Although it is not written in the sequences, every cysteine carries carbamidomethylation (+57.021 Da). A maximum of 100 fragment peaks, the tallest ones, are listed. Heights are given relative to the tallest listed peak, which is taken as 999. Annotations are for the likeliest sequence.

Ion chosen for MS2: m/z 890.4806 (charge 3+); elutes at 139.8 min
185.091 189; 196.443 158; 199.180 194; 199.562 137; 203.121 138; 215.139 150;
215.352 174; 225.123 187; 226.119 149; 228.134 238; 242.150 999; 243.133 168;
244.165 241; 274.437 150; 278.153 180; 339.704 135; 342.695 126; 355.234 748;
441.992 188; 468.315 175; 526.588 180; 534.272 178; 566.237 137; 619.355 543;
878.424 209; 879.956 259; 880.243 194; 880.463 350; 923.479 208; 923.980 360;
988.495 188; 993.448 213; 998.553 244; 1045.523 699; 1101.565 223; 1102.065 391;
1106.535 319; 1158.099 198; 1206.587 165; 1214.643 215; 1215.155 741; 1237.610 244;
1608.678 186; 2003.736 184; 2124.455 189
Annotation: b2-NH3 225.12, b2 242.15, b3 355.23, b4 468.32, y5 619.36, y15 2+ 879.96, y15 2+ isotope 880.46, y16 2+ 923.48, y16 2+ isotope 923.98, y19 2+ 1101.57, y19 2+ isotope 1102.07, y20 2+ 1158.10, y21 2+ 1214.64
Interpretation: LQLLINESPVRFPGLEEDAPLYR
Conf.: very likely
Chemical formula: C122H193N31O36 | Theoretical neutral mass: 2668.4225 Da | Precursor error: -0.9 ppm | Explained intensity: 41% | Cleavages seen: 6 of 22 | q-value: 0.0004 | From protein: Multiple inositol polyphosphate phosphatase 1 (MINPP1, A0A671XJ46) | Species: Sparus aurata | Neutral mass: 2668.420 Da | Order taken from the database: L1-Q2, I5-E7, P9-D18, A19-R23

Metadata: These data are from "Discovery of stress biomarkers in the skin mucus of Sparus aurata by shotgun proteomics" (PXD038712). The specimen is from Sparus aurata. Experimental condition: material: skin mucus; treatment: hypoxia. The proteins underwent trypsin digestion. Instrument used: Q Exactive.